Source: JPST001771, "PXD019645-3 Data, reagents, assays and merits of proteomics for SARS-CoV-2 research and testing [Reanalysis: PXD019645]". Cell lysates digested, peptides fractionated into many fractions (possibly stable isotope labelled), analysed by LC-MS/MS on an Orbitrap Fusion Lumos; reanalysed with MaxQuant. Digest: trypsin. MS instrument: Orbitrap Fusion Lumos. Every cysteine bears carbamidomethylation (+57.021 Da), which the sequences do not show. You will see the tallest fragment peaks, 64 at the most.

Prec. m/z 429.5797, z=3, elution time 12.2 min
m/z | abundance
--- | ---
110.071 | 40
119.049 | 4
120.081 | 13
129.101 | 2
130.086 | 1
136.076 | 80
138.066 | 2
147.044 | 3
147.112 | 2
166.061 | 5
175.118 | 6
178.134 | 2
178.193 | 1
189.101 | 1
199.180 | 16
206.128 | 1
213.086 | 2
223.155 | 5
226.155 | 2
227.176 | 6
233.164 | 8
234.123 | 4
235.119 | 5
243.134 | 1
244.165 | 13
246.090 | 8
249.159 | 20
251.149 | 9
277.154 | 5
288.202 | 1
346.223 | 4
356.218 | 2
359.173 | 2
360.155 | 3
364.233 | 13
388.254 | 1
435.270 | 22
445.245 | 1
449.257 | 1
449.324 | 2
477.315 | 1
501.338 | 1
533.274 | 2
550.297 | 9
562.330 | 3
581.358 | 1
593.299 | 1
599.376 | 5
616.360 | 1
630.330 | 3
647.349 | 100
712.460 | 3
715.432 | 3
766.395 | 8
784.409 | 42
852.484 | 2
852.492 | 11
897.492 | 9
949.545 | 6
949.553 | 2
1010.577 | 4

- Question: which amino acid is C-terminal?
  Residue: arginine (R).

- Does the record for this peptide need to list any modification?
  Nope.

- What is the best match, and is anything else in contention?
  1. YLLLHPDFLR (99%)

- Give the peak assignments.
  {"175.118": "y1+", "288.202": "y2+", "435.270": "y3+", "550.297": "y4+", "647.349": "y5+", "784.409": "y6+", "897.492": "y7+", "1010.577": "y8+", "562.330": "y9++", "277.154": "b2+", "533.274": "y4-NH3+", "766.395": "y6-H2O+", "249.159": "a2+", "199.180": "int. LL-CO", "213.086": "int. PD", "223.155": "int. LH-CO", "227.176": "int. LL", "235.119": "int. HP", "251.149": "int. LH", "360.155": "int. PDF", "364.233": "int. LLH", "477.315": "int. LLLH", "110.071": "H immonium", "120.081": "F immonium", "136.076": "Y immonium"}

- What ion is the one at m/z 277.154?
  The peak at m/z 277.154 is the ion b2+, which here means the first 2 residues (YL), charge 1+.